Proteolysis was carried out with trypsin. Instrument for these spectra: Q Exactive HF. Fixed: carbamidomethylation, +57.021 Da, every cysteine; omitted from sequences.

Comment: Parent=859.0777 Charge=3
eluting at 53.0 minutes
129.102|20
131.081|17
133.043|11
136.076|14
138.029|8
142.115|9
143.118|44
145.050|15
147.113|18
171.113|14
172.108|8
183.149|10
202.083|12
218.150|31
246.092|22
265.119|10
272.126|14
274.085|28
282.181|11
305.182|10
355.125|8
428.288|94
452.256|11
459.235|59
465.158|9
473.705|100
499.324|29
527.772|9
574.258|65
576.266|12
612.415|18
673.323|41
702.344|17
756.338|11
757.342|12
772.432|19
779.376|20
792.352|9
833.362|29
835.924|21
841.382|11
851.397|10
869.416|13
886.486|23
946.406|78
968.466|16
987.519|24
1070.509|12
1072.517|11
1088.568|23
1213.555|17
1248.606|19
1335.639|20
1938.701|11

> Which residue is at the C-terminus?
Lysine, K.

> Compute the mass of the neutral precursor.
It is 2574.211 Da, since (m/z − 1.00728) × 3 gives that value.

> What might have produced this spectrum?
{"YTKDM(ox)TIVSNASCTTNCLAPIAK": "99%"}

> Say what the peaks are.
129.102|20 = y1-H2O
131.081|17 = unassigned
133.043|11 = immonium C(cam)
136.076|14 = immonium Y
138.029|8 = unassigned
142.115|9 = unassigned
143.118|44 = unassigned
145.050|15 = unassigned
147.113|18 = y1
171.113|14 = unassigned
172.108|8 = unassigned
183.149|10 = unassigned
202.083|12 = unassigned
218.150|31 = y2
246.092|22 = unassigned
265.119|10 = b2
272.126|14 = unassigned
274.085|28 = unassigned
282.181|11 = int. LAP
305.182|10 = unassigned
355.125|8 = unassigned
428.288|94 = y4
452.256|11 = unassigned
459.235|59 = unassigned
465.158|9 = unassigned
473.705|100 = unassigned
499.324|29 = y5
527.772|9 = unassigned
574.258|65 = unassigned
576.266|12 = b10-H2O^2
612.415|18 = y6
673.323|41 = unassigned
702.344|17 = unassigned
756.338|11 = b6
757.342|12 = unassigned
772.432|19 = y7
779.376|20 = unassigned
792.352|9 = unassigned
833.362|29 = unassigned
835.924|21 = unassigned
841.382|11 = unassigned
851.397|10 = b7-H2O
869.416|13 = b7
886.486|23 = y8
946.406|78 = unassigned
968.466|16 = b8
987.519|24 = y9
1070.509|12 = unassigned
1072.517|11 = unassigned
1088.568|23 = y10
1213.555|17 = unassigned
1248.606|19 = y11
1335.639|20 = y12
1938.701|11 = unassigned

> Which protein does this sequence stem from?
Glyceraldehyde-3-phosphate dehydrogenase (GAPDH, A0A4Y5WRP7), residues 90 to 112.

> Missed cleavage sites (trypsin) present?
Missed cleavages: 1; C-terminal to K3.

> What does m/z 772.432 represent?
That's y7 at m/z 772.432, in other words the last 7 residues (CLAPIAK), charge 1+.

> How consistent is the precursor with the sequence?
From the calculated m/z, 859.0782, an error of -0.6 ppm follows.